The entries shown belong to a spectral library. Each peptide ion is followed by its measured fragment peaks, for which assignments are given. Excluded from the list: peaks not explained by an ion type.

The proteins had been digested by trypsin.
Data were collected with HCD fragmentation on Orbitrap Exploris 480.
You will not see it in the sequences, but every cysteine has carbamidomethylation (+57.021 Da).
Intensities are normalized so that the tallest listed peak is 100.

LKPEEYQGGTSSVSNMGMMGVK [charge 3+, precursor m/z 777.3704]
101.071 4 [imm Q]
129.102 100 [y1-18]
130.087 4 [y1-17]
136.076 10 [imm Y]
147.113 11 [y1]
159.112 8 [internal SV-28]
187.108 5 [internal SV]
189.087 3 [internal TS]
202.081 5 [internal SN]
227.103 5 [internal PE]
242.186 30 [b2]
292.129 4 [internal YQ]
303.202 11 [y3]
356.144 10 [internal PEE]
434.245 10 [y4]
519.207 7 [internal PEEY]
565.281 6 [y5]
586.780 4 [b11-18(2+)]
622.305 41 [y6]
630.300 5 [b12-18(2+)]
647.266 9 [internal PEEYQ]
704.290 3 [internal PEEYQG]
753.345 21 [y7]
760.389 5 [b6]
850.362 4 [y8-17]
867.388 28 [y8]
888.444 7 [b7]
937.400 7 [y9-17]
954.419 98 [y9]
1002.485 8 [b9]
1044.959 4 [y20(2+)]
1053.486 20 [y10]
1103.539 8 [b10]
1140.519 17 [y11]
1190.572 3 [b11]
1227.548 10 [y12]
1259.592 11 [b12-18]
1277.603 8 [b12]
1442.640 4 [y15]
Estimated confidence: 90%

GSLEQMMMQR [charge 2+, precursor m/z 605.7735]
101.071 100 [imm Q]
102.055 10 [imm E]
145.061 6 [b2]
175.119 29 [y1]
240.134 44 [b3-18]
258.145 11 [b3]
303.177 15 [y2]
369.175 8 [b4-18]
371.192 6 [internal LEQ]
387.188 10 [b4]
434.217 32 [y3]
565.258 47 [y4]
696.298 70 [y5]
807.328 17 [y6-17]
824.357 97 [y6]
935.390 12 [y7-18]
936.376 11 [y7-17]
953.398 64 [y7]
Estimated confidence: 99%